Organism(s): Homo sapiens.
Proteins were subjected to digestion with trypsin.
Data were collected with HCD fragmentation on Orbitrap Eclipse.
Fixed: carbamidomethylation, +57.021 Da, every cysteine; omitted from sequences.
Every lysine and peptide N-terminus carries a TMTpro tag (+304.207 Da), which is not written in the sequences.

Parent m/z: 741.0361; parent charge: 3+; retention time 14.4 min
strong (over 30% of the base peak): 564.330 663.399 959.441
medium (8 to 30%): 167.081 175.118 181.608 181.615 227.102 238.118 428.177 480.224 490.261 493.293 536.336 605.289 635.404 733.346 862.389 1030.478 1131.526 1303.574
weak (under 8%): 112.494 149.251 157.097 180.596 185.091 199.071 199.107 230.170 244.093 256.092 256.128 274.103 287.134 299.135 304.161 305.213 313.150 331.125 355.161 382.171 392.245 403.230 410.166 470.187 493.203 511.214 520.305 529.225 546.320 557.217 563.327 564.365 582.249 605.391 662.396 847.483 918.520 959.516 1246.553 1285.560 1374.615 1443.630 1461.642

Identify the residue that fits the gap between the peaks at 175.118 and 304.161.
Subtraction gives 129.043, which matches the residue mass of glutamate (E) (129.043).

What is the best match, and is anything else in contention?
STAVPSAGDTAPEQDSVER
How sure: 99%
Runners-up: -

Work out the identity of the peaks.
663.399	b4
564.330	b3
959.441	y8
490.261	y4
428.177	PSAGD internal
493.293	b2
175.118	y1
1030.478	y9
635.404	a4
1131.526	y10
733.346	y6
862.389	y7
238.118	PSA-H2O internal
536.336	a3
167.081	PS-H2O internal
1303.574	y12
480.224	y8++
227.102	PE internal
605.289	y5
185.091	PS internal
355.161	PEQ internal
157.097	PS-CO internal
470.187	PEQD internal
199.107	PE-CO internal
392.245	b1
546.320	b3-H2O
529.225	PSAGDT internal
313.150	PSAG internal
331.125	QDS internal
256.128	PSA internal
304.161	y2
256.092	GDT-H2O internal
1461.642	y14
1246.553	y11
847.483	b6
918.520	b7
244.093	QD internal
287.134	y2-NH3
557.217	PEQDS internal
1374.615	y13
305.213	cleaved tag
1285.560	y12-H2O
274.103	GDT internal
403.230	y3
1443.630	y14-H2O

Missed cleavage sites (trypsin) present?
No.